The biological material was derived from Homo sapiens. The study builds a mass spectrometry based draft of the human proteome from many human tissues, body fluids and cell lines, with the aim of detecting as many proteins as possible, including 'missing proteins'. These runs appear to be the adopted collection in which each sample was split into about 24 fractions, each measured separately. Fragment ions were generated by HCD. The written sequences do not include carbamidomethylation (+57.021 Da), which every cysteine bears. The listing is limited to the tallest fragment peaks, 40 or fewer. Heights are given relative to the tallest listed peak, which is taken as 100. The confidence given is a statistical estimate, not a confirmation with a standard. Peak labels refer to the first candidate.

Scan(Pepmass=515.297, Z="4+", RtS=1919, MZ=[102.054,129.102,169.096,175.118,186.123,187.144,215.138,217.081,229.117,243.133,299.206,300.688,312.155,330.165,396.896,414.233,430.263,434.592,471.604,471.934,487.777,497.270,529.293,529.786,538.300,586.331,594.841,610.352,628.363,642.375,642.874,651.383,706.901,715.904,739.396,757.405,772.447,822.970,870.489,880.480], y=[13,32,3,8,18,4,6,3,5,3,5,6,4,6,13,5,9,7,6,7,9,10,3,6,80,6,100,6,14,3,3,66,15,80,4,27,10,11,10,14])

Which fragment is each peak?
175.118 y1 | 430.263 y7++ | 487.777 y8++ | 538.300 y9++ | 594.841 y10++ | 396.896 y10+++ | 651.383 y11++ | 434.592 y11+++ | 715.904 y12++ | 772.447 y13++ | 822.970 y14++ | 880.480 y15++ | 186.123 b2 | 299.206 b3 | 414.233 b4 | 628.363 b6 | 757.405 b7 | 870.489 b8 | 529.293 y9-H2O++ | 529.786 y9-NH3++ | 586.331 y10-NH3++ | 642.375 y11-H2O++ | 642.874 y11-NH3++ | 706.901 y12-H2O++ | 169.096 b2-NH3 | 497.270 b5-H2O | 610.352 b6-H2O | 739.396 b7-H2O | 187.144 int. TI-CO | 215.138 int. TI | 217.081 int. DT | 229.117 int. ID | 243.133 int. IE | 312.155 int. IDT-H2O | 330.165 int. IDT | 102.054 immonium E

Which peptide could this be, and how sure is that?
GKIDTIEIITDRQSGKKR 0.99

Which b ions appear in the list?
b2, b3, b4, b6, b7 and b8.

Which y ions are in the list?
y1, y7, y8, y9, y10, y11, y12, y13, y14 and y15.

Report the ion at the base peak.
The annotation at m/z 594.841 is y10++, which stands for the last 10 residues (ITDRQSGKKR), charge 2+.

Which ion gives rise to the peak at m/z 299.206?
The peak at m/z 299.206 comes from b3, that is, the first 3 residues (GKI), charge 1+.